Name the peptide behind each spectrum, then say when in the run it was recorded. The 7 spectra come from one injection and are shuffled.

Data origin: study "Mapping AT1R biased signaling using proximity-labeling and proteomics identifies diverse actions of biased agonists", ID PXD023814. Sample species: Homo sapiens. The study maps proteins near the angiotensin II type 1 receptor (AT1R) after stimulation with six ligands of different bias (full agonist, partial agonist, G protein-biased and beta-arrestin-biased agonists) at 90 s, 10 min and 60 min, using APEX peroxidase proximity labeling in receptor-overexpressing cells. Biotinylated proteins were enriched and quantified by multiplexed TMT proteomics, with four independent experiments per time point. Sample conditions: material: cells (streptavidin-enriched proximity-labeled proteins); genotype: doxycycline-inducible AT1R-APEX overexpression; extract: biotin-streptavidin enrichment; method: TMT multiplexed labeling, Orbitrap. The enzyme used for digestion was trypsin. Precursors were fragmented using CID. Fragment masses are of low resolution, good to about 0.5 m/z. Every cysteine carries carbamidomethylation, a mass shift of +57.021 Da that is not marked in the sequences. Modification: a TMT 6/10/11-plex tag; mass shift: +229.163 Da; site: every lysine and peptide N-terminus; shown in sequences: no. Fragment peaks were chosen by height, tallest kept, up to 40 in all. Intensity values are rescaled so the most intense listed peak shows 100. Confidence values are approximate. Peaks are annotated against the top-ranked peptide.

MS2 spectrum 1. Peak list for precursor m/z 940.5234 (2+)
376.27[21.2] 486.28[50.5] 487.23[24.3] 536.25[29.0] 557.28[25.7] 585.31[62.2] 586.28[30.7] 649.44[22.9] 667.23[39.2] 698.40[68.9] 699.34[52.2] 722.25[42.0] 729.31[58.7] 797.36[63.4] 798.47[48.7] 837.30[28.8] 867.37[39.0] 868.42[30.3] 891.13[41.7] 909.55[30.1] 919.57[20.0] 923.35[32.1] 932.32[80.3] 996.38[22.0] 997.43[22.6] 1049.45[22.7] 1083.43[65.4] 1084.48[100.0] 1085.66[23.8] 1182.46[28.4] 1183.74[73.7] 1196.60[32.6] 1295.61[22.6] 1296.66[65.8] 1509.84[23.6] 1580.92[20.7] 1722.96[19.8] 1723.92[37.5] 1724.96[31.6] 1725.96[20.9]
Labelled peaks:
- 376.27: y1
- 536.25: y2
- 667.23: y3
- 867.37: y5
- 996.38: y6
- 1083.43: y7
- 1182.46: y8
- 1295.61: y9
- 486.28: b3
- 585.31: b4
- 698.40: b5
- 797.36: b6
- 1196.60: b10-NH3
- 557.28: a4
- 586.28: b4 isotope
ID: AANVLVSESLMCK - confident, 99%
RT: 56.6 min

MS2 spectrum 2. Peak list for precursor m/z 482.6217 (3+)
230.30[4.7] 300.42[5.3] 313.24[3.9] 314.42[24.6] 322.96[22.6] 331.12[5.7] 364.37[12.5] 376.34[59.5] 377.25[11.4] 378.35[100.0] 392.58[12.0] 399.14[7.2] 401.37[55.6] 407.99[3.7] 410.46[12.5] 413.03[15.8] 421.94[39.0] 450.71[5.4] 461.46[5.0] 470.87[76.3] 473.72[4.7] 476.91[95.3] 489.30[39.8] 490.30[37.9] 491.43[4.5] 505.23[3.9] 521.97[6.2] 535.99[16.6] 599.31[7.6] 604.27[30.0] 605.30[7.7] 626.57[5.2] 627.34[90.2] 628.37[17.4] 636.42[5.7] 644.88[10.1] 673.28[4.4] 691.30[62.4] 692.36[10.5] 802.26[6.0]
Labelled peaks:
- 376.34: y1
- 489.30: y2
- 604.27: y3
- 691.30: y4
- 410.46: y5++
- 627.34: b3
- 314.42: b3++
- 378.35: b4++
- 421.94: b5++
- 535.99: b7++
- 599.31: a3
- 476.91: p-H2O+++
- 605.30: y3 isotope
- 628.37: b3 isotope
- 692.36: y4 isotope
ID: FIHQSDLK - confident, 99%
RT: 24.0 min

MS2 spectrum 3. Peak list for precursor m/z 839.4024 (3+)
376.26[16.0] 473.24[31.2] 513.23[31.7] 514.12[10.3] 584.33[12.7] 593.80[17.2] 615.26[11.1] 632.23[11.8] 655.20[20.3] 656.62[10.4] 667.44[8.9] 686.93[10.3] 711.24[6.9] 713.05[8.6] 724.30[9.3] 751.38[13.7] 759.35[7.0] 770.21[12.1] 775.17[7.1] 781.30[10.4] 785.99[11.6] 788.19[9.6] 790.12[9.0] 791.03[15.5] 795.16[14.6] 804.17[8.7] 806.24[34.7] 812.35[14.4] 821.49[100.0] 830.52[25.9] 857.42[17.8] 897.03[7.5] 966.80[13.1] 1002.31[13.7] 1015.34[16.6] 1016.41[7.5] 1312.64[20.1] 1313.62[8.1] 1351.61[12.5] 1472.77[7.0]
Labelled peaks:
- 513.23: y4
- 584.33: y5
- 655.20: y6
- 770.21: y7
- 857.42: y8
- 1015.34: y10
- 1312.64: y13
- 656.62: y13++
- 1472.77: y14
- 632.23: b4
- 686.93: b11++
- 751.38: b12++
- 795.16: b13++
- 830.52: b14++
- 966.80: b17++
- 1002.31: b18++
- 785.99: b13-H2O++
- 821.49: b14-H2O++
- 514.12: y4 isotope
- 1016.41: y10 isotope
- 1313.62: y13 isotope
ID: SVSESHTSCPAESASDAAPLQR - confident, 99%
RT: 14.7 min

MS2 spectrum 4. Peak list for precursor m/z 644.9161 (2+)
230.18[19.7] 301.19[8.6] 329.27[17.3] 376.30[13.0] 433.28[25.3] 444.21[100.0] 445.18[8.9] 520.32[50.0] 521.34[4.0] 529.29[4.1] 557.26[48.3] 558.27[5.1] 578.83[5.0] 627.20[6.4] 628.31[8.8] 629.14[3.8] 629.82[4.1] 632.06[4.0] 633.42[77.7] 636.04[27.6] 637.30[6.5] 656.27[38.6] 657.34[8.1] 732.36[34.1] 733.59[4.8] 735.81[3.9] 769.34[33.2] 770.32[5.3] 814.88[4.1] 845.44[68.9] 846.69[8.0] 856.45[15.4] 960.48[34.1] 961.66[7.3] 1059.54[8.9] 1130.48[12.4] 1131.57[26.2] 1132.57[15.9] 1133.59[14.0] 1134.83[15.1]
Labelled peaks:
- 376.30: y1
- 433.28: y2
- 520.32: y3
- 633.42: y4
- 732.36: y5
- 845.44: y6
- 960.48: y7
- 329.27: b1
- 444.21: b2
- 557.26: b3
- 656.27: b4
- 769.34: b5
- 856.45: b6
- 301.19: a1
- 529.29: a3
- 628.31: a4
- 636.04: p-H2O++
- 445.18: b2 isotope
- 521.34: y3 isotope
- 558.27: b3 isotope
- 657.34: b4 isotope
- 770.32: b5 isotope
- 961.66: y7 isotope
ID: VDLVLSGK - confident, 99%
RT: 50.0 min

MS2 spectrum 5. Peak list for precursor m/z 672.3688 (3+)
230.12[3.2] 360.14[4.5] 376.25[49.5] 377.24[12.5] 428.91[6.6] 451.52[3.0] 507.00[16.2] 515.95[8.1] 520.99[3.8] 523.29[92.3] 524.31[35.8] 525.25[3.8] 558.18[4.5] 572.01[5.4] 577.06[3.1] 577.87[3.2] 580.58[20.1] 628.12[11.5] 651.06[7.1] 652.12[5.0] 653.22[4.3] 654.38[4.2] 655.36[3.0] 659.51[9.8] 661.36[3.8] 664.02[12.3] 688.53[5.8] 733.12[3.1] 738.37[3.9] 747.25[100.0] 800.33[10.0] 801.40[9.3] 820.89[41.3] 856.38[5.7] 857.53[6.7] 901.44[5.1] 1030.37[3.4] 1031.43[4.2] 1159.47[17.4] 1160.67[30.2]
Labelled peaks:
- 376.25: y1
- 523.29: y2
- 856.38: y4
- 800.33: b5
- 901.44: b6
- 1030.37: b7
- 515.95: b7++
- 1159.47: b8
- 580.58: b8++
- 747.25: b10++
- 820.89: b11++
- 507.00: b7-H2O++
- 664.02: y8-H2O++ or b9-H2O++
- 377.24: y1 isotope
- 524.31: y2 isotope
ID: LNTLETEEWFFK - confident, 99%
RT: 85.2 min

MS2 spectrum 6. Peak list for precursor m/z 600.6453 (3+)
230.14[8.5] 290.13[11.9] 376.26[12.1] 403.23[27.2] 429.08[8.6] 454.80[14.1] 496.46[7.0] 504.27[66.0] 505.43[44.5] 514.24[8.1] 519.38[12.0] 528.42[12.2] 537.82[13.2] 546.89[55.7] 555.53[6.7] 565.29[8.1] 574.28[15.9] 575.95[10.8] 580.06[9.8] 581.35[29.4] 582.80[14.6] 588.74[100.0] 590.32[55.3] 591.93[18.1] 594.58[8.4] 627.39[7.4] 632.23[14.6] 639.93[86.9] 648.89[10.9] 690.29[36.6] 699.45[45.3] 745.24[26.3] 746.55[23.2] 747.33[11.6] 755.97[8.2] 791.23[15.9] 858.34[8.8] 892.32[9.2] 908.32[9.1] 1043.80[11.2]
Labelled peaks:
- 290.13: y2
- 403.23: y3
- 504.27: y4
- 690.29: y6
- 791.23: y7
- 892.32: y8
- 528.42: y9++
- 632.23: b4
- 745.24: b5
- 908.32: b6
- 454.80: b6++
- 555.53: b8++
- 648.89: b10++
- 699.45: b11++
- 755.97: b12++
- 519.38: y9-H2O++
- 575.95: y10-H2O++
- 496.46: b7-H2O++
- 546.89: b8-H2O++
- 590.32: b9-H2O++
- 639.93: b10-H2O++
- 594.58: p-H2O+++
ID: DTGEIYTTSVTLDR - confident, 99%
RT: 35.1 min

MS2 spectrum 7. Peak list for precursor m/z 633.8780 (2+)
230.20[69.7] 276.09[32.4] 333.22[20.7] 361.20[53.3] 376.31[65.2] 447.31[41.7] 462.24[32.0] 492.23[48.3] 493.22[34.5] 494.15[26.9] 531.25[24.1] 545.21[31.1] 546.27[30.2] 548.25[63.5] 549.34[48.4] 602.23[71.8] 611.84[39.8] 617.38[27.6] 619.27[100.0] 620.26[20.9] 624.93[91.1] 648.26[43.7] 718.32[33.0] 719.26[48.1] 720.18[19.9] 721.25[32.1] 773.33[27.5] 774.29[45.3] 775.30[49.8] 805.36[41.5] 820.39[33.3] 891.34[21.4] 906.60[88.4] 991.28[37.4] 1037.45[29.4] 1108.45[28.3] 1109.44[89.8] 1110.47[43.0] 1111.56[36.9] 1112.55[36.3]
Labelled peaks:
- 376.31: y1
- 447.31: y2
- 548.25: y3
- 619.27: y4
- 718.32: y5
- 805.36: y6
- 906.60: y7
- 361.20: b1
- 462.24: b2
- 648.26: b4
- 719.26: b5
- 820.39: b6
- 891.34: b7
- 333.22: a1
- 531.25: b3-H2O or y3-NH3
- 624.93: p-H2O++
- 620.26: y4 isotope
- 720.18: b5 isotope
ID: MTSVATAK - confident, 99%
RT: 19.9 min